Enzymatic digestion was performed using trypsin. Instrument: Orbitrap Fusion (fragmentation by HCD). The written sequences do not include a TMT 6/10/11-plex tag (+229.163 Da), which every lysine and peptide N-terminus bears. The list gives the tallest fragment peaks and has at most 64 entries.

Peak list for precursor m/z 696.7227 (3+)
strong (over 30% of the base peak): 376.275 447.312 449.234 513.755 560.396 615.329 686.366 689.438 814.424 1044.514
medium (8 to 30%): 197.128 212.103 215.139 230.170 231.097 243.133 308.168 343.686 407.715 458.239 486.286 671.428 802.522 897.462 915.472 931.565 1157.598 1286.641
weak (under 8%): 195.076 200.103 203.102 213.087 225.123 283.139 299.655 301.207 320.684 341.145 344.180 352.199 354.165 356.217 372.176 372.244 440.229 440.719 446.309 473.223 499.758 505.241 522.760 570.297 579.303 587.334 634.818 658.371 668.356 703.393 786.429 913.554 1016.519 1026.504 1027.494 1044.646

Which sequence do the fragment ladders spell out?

The precursor has m/z 696.7227 and charge 3+, which gives a neutral mass of 2087.146 Da.

y ions read from the C-terminal end; the starting point is water plus a proton (19.018):
y1 376.275: +357.257 = K(+229.16)
y2 447.312: +71.037 = A
y3 560.396: +113.084 = L/I
y4 689.438: +129.042 = E
y5 802.522: +113.084 = L/I
y6 931.565: +129.043 = E
y7 1044.646: +113.081 = L/I
From the final y ion to the full peptide (MH+): 1043.51 = residues left unassigned

Beginning at a proton (1.007), read the b ions from the N-terminus:
b1 301.207: +300.200 = A with the terminal +229.16
b2 372.244: +71.037 = A
b3 486.286: +114.042 = N
b4 615.329: +129.043 = E
b5 686.366: +71.037 = A
b6 814.424: +128.058 = Q
b7 915.472: +101.048 = T
b8 1044.514: +129.042 = E
b9 1157.598: +113.084 = L/I
b10 1286.641: +129.043 = E

The matched peptide reads AANEAQTELELELAK and has a calculated mass of 2087.152 Da. These steps cannot tell L from I.

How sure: very high
Interpreted peaks:
200.103  AQ internal
203.102  TE-CO internal
213.087  TE-H2O internal
215.139  EL-CO internal
225.123  EL-H2O internal
230.170  tag ion
231.097  TE internal
243.133  EL internal
301.207  b1
344.180  TEL internal
354.165  ELE-H2O internal
356.217  LEL internal
372.176  ELE internal
372.244  b2
376.275  y1
447.312  y2
473.223  TELE internal
486.286  b3
560.396  y3
587.334  a4
615.329  b4
658.371  a5
668.356  b5-H2O
671.428  y4-H2O
686.366  b5
689.438  y4
786.429  a6
802.522  y5
814.424  b6
897.462  b7-H2O
913.554  y6-H2O
915.472  b7
931.565  y6
1016.519  a8
1026.504  b8-H2O
1027.494  b8-NH3
1044.514  b8
1044.646  y7
1157.598  b9
1286.641  b10